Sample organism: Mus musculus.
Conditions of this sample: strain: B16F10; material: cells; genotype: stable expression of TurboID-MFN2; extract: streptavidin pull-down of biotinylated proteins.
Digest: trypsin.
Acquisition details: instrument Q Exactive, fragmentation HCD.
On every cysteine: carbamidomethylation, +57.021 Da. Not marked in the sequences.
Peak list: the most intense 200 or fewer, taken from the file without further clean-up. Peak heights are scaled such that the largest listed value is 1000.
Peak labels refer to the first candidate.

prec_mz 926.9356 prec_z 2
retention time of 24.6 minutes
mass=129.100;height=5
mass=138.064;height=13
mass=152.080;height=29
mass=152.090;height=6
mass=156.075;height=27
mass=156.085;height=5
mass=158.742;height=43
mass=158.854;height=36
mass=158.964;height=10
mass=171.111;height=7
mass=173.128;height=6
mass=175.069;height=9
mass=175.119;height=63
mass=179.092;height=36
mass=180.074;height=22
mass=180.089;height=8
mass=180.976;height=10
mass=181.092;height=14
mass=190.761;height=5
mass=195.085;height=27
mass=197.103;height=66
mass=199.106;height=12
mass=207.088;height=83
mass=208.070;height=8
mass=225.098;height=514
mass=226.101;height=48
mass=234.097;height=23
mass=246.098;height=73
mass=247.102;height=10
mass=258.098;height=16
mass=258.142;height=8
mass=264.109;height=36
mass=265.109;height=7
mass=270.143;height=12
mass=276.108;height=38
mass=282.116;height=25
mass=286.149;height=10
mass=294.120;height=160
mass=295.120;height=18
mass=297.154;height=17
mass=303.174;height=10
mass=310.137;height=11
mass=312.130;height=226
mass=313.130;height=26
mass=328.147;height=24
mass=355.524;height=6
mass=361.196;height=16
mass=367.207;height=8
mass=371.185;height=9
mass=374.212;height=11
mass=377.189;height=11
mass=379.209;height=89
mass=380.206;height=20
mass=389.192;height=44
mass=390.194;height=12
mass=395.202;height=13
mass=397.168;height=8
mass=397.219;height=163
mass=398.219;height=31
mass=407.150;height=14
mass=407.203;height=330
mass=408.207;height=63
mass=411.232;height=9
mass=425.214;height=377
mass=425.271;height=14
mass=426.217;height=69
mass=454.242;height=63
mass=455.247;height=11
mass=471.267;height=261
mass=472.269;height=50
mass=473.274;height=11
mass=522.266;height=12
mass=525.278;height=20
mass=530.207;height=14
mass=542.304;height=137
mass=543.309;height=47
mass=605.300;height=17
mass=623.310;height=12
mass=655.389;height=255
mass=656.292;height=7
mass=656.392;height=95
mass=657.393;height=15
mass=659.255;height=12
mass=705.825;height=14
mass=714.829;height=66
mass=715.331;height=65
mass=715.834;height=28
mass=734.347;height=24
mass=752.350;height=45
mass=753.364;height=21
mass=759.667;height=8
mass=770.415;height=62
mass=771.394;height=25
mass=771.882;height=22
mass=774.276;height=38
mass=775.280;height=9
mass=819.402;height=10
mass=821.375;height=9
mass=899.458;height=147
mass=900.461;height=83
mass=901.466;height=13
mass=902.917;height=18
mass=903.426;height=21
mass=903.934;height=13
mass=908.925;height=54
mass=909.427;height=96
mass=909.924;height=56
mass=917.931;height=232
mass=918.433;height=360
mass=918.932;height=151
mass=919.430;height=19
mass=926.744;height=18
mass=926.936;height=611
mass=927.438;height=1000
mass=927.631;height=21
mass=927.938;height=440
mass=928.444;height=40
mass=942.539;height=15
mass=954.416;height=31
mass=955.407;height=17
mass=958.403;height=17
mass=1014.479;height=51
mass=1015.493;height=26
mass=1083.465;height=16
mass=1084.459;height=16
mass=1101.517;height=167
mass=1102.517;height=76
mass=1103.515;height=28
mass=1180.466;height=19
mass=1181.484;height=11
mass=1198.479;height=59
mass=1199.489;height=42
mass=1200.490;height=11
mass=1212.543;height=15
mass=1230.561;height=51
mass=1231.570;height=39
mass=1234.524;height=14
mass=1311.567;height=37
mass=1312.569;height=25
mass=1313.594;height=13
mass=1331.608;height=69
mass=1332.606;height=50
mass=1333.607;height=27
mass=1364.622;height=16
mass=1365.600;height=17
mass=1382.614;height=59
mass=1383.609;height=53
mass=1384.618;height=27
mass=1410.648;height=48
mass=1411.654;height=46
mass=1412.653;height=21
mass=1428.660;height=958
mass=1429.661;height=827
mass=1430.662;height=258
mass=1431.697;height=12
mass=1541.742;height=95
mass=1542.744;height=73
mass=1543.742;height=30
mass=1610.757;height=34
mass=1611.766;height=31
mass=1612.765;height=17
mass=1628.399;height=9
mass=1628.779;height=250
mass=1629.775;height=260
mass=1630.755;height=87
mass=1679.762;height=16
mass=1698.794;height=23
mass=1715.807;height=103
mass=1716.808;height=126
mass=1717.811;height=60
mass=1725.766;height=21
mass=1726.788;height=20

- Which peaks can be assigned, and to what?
  171.111 internal PT-28, 175.119 y1, 197.103 a2, 199.106 internal PT, 207.088 b2-18, 225.098 b2, 226.101 b2 iso1, 286.149 y2-17, 294.120 b3-18, 295.120 b3-18 iso1, 297.154 internal PAQ, 303.174 y2, 310.137 internal PTE-18, 312.130 b3, 313.130 b3 iso1, 328.147 internal PTE, 374.212 y3, 397.219 a4, 398.219 a4 iso1, 407.203 b4-18, 408.207 b4-18 iso1, 425.214 b4, 426.217 b4 iso1, 454.242 y4-17, 455.247 y4-17 iso1, 471.267 y4, 472.269 y4 iso1, 473.274 y4 iso2, 522.266 b5, 525.278 y5-17, 530.207 internal PTESD, 542.304 y5, 543.309 y5 iso1, 605.300 b6-18, 623.310 b6, 655.389 y6, 656.292 b12(2+), 656.392 y6 iso1, 657.393 y6 iso2, 659.255 internal PTESDE, 705.825 y13-18(2+), 714.829 y13(2+), 715.331 y13(2+) iso1, 715.834 y13(2+) iso2, 734.347 b7-18, 752.350 b7, 770.415 y7, 821.375 b8-18, 899.458 y8, 900.461 y8 iso1, 901.466 y8 iso2, 917.931 p-18(2+), 918.433 p-18(2+) iso1, 918.932 p-18(2+) iso2, 919.430 p-18(2+) iso3, 926.936 p(2+), 927.438 p(2+) iso1, 927.938 p(2+) iso2, 928.444 p(2+) iso3, 954.416 b9, 1014.479 y9, 1083.465 b10, 1084.459 b10 iso1, 1101.517 y10, 1102.517 y10 iso1, 1103.515 y10 iso2, 1180.466 b11-18, 1198.479 b11, 1199.489 b11 iso1, 1200.490 b11 iso2, 1212.543 y11-18, 1230.561 y11, 1231.570 y11 iso1, 1311.567 b12, 1312.569 b12 iso1, 1313.594 y12-18, 1331.608 y12, 1332.606 y12 iso1, 1333.607 y12 iso2, 1382.614 b13, 1383.609 b13 iso1, 1384.618 b13 iso2, 1410.648 y13-18, 1411.654 y13-18 iso1, 1412.653 y13-18 iso2, 1428.660 y13, 1429.661 y13 iso1, 1430.662 y13 iso2, 1541.742 y14, 1542.744 y14 iso1, 1543.742 y14 iso2, 1610.757 y15-18, 1611.766 y15-18 iso1, 1612.765 y15-18 iso2, 1628.779 y15, 1629.775 y15 iso1, 1698.794 y16-17, 1715.807 y16, 1716.808 y16 iso1, 1717.811 y16 iso2

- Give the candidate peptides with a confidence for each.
  HSSLPTESDEDIAPAQR (prob. 99%)